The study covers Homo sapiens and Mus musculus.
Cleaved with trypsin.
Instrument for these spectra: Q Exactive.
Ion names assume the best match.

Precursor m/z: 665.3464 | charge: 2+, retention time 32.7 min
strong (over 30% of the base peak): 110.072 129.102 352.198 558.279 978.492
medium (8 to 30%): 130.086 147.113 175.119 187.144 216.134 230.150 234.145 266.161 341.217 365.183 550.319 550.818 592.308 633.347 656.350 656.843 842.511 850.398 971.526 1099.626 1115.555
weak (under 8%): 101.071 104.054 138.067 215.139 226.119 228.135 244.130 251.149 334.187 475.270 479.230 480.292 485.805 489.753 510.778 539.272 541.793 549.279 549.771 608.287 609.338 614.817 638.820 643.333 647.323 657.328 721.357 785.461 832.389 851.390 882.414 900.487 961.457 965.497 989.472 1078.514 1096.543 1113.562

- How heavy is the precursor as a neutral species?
  The expression (m/z − 1.00728) × 2 evaluates to 1328.678 Da.

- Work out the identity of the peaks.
  147.11 y1
234.15 y2
365.18 y3
479.23 y4
592.31 y5
721.36 y6
850.40 y7
978.49 y8
489.75 y8++
1115.56 y9
558.28 y9++
614.82 y10++
215.14 b2
352.20 b3
480.29 b4
609.34 b5
965.50 b8
1096.54 b9
129.10 y1-H2O
130.09 y1-NH3
216.13 y2-H2O
832.39 y7-H2O
961.46 y8-NH3
549.28 y9-H2O++
549.77 y9-NH3++
334.19 b3-H2O
187.14 a2
656.35 prec-H2O++
656.84 prec-NH3++
228.14 LN internal
251.15 LH internal
266.16 HK internal
104.05 imm M
110.07 imm H

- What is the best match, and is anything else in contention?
  TLHKEELNMSK
Match confidence: firm

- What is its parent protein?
  Deubiquitinating protein VCPIP1 (VCPIP1, Q96JH7, Homo sapiens), residues 701 to 711; number of other genes with the same peptide: 1.

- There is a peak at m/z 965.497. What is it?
  mz=965.497; ion=b8; description=the first 8 residues (TLHKEELN), charge 1+

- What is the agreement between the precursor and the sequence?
  The theoretical value, m/z 665.3452, yields a relative error of +1.8 ppm.